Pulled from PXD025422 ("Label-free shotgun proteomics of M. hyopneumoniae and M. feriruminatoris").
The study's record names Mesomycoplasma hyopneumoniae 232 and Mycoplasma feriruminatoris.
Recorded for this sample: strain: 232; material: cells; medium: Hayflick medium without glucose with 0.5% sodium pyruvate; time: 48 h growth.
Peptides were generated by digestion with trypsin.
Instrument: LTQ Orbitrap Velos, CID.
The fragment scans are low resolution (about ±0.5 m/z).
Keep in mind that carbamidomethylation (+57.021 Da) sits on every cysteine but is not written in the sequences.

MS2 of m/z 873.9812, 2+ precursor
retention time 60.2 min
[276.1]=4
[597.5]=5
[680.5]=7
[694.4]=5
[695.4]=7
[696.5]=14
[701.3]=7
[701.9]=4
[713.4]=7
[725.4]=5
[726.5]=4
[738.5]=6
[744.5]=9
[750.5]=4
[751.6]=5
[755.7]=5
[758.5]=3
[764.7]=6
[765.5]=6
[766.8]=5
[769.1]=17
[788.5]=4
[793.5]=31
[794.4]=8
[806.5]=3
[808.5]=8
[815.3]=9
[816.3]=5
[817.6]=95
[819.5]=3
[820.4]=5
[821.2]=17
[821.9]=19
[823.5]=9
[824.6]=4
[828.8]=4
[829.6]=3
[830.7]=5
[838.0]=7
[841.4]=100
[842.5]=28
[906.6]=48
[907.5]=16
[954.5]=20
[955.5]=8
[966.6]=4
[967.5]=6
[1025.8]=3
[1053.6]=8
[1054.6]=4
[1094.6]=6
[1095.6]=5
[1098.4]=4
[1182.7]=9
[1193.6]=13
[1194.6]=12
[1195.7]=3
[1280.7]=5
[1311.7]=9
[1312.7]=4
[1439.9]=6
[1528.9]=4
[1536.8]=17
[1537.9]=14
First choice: LPPKEEVLPPLEEEK
Est. probability: 99%
Modified residues: none
Formula: C80H131N17O26
Calculated mass: 1745.9451 Da
Error: +1.6 ppm
Intensity explained: 66%
Backbone bonds with an ion: 10 of 14
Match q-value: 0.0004
Protein's organism: Mesomycoplasma hyopneumoniae
Residues the ladder does not order: P10-E13, E14-K15
Ions assigned: 276.1 [y2]; 694.4 [b6]; 744.5 [y6]; 769.1 [y13++]; 793.5 [b7]; 794.4 [b7 isotope]; 808.5 [y14-H2O++]; 817.6 [y14++]; 823.5 [y7-H2O]; 824.6 [y7-H2O isotope]; 841.4 [y7]; 842.5 [y7 isotope]; 906.6 [b8]; 907.5 [b8 isotope]; 954.5 [y8]; 955.5 [y8 isotope]; 1053.6 [y9]; 1054.6 [y9 isotope]; 1182.7 [y10]; 1311.7 [y11]; 1312.7 [y11 isotope]; 1439.9 [y12]; 1536.8 [y13]; 1537.9 [y13 isotope]